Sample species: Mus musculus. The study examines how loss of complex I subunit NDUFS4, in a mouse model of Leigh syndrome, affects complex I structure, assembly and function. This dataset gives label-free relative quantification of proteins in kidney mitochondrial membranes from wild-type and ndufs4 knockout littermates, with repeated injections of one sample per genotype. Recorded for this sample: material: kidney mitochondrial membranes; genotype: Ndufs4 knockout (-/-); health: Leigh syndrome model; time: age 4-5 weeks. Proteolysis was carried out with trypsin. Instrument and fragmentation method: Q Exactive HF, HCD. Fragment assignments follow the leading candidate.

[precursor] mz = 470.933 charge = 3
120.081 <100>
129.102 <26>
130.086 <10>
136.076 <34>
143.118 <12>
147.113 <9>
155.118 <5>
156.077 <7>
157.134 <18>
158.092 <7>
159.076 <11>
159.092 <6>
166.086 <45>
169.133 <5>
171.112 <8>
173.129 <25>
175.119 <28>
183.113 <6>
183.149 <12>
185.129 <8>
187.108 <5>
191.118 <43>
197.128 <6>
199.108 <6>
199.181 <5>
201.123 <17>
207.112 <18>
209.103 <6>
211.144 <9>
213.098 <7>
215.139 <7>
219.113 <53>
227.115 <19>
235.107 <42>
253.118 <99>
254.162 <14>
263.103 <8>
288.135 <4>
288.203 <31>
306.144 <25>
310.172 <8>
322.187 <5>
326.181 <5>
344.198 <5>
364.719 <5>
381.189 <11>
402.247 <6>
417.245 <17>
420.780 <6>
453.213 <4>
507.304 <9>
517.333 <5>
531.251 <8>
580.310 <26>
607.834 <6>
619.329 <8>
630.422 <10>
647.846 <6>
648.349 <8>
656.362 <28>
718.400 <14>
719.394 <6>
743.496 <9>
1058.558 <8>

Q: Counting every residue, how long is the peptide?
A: The peptide has 12 residues.

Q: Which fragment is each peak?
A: 136.076 Imm-Y | 158.092 y1-NH3 | 169.133 a2 | 175.119 y1 | 197.128 b2 | 288.203 y2 | 417.245 y3 | 507.304 b5 | 580.310 y4 | 607.834 y10 2+ | 619.329 int PRPGPN | 647.846 y11-NH3 2+ | 648.349 y11-NH3 2+ isotope | 656.362 y11 2+ | 718.400 b7 | 1058.558 y9

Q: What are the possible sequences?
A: VPRPGPNIYELR, probability 0.99

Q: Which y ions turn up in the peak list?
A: y1, y2, y3, y4, y9, y10 and y11.

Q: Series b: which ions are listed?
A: b2, b5 and b7.

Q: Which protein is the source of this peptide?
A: Protein NipSnap homolog 2 (Nipsnap2, O55126), residues 174 to 185.

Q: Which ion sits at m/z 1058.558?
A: The ion observed at m/z 1058.558 is y9. It represents the last 9 residues (PGPNIYELR), charge 1+.